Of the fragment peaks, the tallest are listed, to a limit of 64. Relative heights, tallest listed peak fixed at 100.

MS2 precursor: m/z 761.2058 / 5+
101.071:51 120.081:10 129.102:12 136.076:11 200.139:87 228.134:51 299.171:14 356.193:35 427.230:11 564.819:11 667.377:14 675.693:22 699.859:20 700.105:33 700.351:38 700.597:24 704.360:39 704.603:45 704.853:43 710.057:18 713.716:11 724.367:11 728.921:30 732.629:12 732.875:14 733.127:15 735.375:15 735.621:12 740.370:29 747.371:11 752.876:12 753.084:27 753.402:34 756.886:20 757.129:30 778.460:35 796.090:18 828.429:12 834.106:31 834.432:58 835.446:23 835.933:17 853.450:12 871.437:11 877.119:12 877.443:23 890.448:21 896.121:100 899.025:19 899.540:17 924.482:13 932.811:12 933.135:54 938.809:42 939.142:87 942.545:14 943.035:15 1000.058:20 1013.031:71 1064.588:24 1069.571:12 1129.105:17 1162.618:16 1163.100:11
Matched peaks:
m/z 1013.03: y17(2+)
m/z 675.69: y17(3+)
m/z 1069.57: y18(2+) +L
m/z 740.37: b7
m/z 853.45: b8 +L
m/z 427.23: b8(2+)
m/z 924.48: b9 +A
m/z 101.07: imm. Q
m/z 120.08: imm. F
Rank 1: DRPSIGNLAGANSLLNALPEEVIQHTFNLKSQQAR (tentative)
Precursor neutral mass: 3800.993 Da

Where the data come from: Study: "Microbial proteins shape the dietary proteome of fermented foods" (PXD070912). Recorded for this sample: material: tempeh; extract: SDS lysate, S-Trap tryptic peptides. Digestion was done with trypsin. Fragment spectra were generated by HCD and measured on Orbitrap Exploris 480.